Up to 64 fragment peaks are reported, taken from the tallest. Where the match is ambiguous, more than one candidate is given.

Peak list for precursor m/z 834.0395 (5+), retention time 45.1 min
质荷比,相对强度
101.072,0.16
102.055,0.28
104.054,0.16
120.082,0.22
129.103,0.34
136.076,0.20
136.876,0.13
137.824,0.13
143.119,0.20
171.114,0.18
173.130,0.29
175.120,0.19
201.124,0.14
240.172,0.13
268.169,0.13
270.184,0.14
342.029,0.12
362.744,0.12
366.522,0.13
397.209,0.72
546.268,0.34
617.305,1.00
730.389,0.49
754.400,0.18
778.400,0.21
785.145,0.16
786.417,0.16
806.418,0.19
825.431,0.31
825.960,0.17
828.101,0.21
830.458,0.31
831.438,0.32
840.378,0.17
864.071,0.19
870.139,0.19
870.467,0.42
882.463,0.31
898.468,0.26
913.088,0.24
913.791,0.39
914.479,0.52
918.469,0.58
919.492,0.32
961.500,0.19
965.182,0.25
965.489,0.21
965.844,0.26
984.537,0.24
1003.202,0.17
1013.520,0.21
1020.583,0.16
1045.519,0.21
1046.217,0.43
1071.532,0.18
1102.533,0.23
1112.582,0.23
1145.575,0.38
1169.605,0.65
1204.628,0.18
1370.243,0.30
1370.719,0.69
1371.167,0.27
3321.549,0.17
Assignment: AVVLATTHFNDPKTLADISKDLGEAMPGLEISTIAENQR
Probability: 90%
Other contenders: none
PTMs: none; Elemental formula: C181H297N49O61S; Precursor error: +5.9 ppm; Matched intensity: 43%; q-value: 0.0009; Organism: Acididesulfobacillus acetoxydans; Neutral mass: 4165.161 Da; Order not shown by the fragments: A1-V2, L4-T6, T7-D11, P12-A25, M26-G28, L29-I31, E36-Q38
Identified fragments: y1 (175.120); y4 (546.268); y5 (617.305); y6 (730.389); y7 (831.438); y8 (918.469); y33+++ (1204.628); b2 (171.114); b3 (270.184); b11 (1169.605); b25+++ (870.139); b28+++ (965.182); b32+++ (1112.582); y15-H2O++ (806.418); y19-H2O++ (1013.520); a2 (143.119); int(PGL) (268.169); int(PGLE) (397.209); Imm-Q (101.072); Imm-E (102.055); Imm-M (104.054); Imm-F (120.082); b25+++ isotope (870.467)

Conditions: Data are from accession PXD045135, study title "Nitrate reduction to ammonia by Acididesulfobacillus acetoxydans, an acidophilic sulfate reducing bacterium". Taxonomy: Acididesulfobacillus acetoxydans. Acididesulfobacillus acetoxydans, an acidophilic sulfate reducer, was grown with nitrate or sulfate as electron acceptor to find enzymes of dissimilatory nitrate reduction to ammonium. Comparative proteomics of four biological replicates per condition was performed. The digest was prepared with trypsin. Spectra were acquired by HCD fragmentation; the instrument was Orbitrap Exploris 480.